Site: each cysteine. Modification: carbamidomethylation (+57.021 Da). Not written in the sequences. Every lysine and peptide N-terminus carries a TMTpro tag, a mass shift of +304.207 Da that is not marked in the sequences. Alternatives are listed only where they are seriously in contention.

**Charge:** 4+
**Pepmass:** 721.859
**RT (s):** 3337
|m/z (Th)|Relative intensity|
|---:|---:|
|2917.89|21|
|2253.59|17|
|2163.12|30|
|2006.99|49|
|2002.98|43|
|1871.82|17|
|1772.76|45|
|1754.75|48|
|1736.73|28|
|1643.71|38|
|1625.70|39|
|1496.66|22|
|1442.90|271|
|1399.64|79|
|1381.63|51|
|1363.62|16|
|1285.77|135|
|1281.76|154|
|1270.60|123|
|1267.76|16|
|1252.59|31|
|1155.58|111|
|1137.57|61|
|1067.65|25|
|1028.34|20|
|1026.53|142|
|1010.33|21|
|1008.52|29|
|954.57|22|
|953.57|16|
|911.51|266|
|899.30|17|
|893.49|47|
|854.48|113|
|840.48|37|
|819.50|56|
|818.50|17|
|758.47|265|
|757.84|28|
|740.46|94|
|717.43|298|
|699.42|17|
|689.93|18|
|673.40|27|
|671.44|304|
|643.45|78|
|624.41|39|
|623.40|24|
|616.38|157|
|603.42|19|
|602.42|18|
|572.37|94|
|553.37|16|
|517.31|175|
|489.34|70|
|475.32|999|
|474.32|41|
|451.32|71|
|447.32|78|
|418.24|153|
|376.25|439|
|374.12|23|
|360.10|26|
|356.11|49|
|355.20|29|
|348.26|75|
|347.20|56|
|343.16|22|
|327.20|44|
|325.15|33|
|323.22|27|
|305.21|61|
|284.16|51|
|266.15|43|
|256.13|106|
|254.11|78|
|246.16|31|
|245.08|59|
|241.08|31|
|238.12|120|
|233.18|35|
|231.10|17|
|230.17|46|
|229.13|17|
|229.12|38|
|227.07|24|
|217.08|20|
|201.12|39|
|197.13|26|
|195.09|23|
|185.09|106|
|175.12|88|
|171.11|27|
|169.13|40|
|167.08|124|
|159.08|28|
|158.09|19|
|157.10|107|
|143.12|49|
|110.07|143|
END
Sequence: AVPVSPSAVEEDEDEDGHTVVATAR
ID confidence: 99%
Formula: C115[13C]7H195N31[15N]2O47
Calculated mass: 2883.4059 Da
Explained intensity: 79%
Source protein: Tight junction protein ZO-1 (Tjp1, A0A0G2K2P5)
Residues: 1610-1634
Residues whose order the peaks leave open: P6-A8
Identified fragments: 175.12 y_1, 246.16 y_2, 347.20 y_3, 418.24 y_4, 517.31 y_5, 616.38 y_6, 717.43 y_7, 854.48 y_8, 911.51 y_9, 1026.53 y_10, 1155.58 y_11, 1270.60 y_12, 1399.64 y_13, 757.84 y_14^2, 1643.71 y_15, 1772.76 y_16, 1871.82 y_17, 376.25 b_1, 475.32 b_2, 572.37 b_3, 671.44 b_4, 758.47 b_5, 158.09 y_1-17, 229.13 y_2-17, 699.42 y_7-18, 893.49 y_9-18, 1008.52 y_10-18, 1137.57 y_11-18, 1252.59 y_12-18, 1381.63 y_13-18, 1496.66 y_14-18, 1625.70 y_15-18, 1754.75 y_16-18, 740.46 b_5-18, 348.26 a_1, 447.32 a_2, 643.45 a_4, 143.12 int AV-28, 157.10 int SP-28, 159.08 int SA, 167.08 int SP-18, 169.13 int VP-28, 171.11 int AV, 185.09 int SP, 195.09 int GH, 197.13 int VP, 201.12 int TV, 217.08 int ED-28, 227.07 int ED-18, 229.12 int VE, 238.12 int PSA-18, 245.08 int ED, 256.13 int PSA, 266.15 int PVS-18, 284.16 int PVS, 343.16 int SPSA, 355.20 int PSAV, 356.11 int EED-18, 360.10 int DED, 374.12 int EED, 110.07 imm. H, 305.21 cleaved tag

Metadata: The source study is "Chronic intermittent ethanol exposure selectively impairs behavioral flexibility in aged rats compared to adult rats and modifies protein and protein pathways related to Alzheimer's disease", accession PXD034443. The sample was taken from Rattus norvegicus. Sample details: material: hippocampus; time: aged (70 weeks old at start); tmt mix: ethanol gavage and water gavage rats; fraction: 9. The digest was prepared with trypsin. Measurements were performed with Q Exactive HF as the instrument.